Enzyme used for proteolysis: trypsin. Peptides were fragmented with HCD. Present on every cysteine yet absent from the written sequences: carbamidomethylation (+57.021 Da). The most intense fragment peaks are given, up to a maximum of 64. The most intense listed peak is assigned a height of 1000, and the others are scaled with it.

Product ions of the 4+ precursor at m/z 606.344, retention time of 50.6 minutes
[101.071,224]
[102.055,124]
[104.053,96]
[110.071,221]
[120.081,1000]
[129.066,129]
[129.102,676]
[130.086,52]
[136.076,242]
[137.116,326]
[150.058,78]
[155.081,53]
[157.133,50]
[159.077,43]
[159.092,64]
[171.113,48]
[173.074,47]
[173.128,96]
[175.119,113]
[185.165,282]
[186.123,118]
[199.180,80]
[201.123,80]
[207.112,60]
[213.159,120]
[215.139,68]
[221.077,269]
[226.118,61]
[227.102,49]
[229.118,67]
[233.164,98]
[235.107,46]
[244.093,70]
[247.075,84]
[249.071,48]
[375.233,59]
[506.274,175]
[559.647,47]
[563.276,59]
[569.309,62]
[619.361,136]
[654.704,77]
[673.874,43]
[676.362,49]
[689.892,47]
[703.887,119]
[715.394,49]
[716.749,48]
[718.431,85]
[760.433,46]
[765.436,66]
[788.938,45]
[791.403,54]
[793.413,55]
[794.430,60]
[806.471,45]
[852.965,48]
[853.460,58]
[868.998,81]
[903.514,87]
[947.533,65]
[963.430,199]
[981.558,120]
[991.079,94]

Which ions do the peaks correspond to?
  175.119 y_1
  375.233 y_3
  506.274 y_4
  619.361 y_5
  718.431 y_6
  903.514 y_8
  868.998 y_16^2
  981.558 y_18^2
  654.704 y_18^3
  765.436 y_21^3
  129.066 b_2
  703.887 b_14^2
  760.433 b_15^2
  788.938 b_16^2
  852.965 b_17^2
  101.071 a_2
  104.053 imm. M
  110.071 imm. H
  120.081 imm. F
  853.460 b_17^2 iso1

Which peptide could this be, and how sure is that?
GAFGKPQGTVARVHIGQVIMSIR, probability 0.99

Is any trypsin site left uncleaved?
Count: 1. Location: after R12.

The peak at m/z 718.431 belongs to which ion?
That's y_6 at m/z 718.431, in other words the last 6 residues (VIMSIR), charge 1+.